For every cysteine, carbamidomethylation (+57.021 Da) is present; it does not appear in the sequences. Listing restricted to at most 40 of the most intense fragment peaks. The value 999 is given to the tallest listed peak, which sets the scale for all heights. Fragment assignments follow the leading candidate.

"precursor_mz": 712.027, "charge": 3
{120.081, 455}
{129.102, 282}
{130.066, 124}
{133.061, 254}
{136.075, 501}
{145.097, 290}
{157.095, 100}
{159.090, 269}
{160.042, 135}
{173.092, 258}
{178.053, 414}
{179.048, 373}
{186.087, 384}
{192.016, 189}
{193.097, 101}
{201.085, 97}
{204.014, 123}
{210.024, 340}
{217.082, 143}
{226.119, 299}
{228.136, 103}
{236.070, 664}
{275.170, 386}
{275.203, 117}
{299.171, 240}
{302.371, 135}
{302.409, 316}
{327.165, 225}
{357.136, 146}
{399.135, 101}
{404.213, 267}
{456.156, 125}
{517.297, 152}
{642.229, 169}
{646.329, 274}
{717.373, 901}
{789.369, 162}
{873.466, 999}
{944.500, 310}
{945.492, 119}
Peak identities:
ion	m/z
y3 +AGK	275.170
y4 +E	404.213
y5 +I	517.297
y7 +AE	717.373
y9 +GV	873.466
y10 +A	944.500
b2 +TA	173.092
y1-H2O	129.102
a2	145.097
internal-AGV	228.136
internal-AAGV	299.171
internal-PQT	327.165
imm. F	120.081
Likeliest peptide: TAPQTFVSEASAAGVAEIEAGK (confidence 0.90)
Modified residues: none
Formula: C92H148N24O34
Matched intensity: 44%
Backbone bonds with an ion: 7 of 21
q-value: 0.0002
Neutral mass: 2133.059 Da
Stretches of unproven order: T1-A2, P3-A12, G14-V15, A16-E17, A20-K22

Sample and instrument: Enzyme: trypsin. The mass spectrometer was Orbitrap Fusion. Processing: isotope clusters collapsed and converted to charge 1; other peaks left as measured.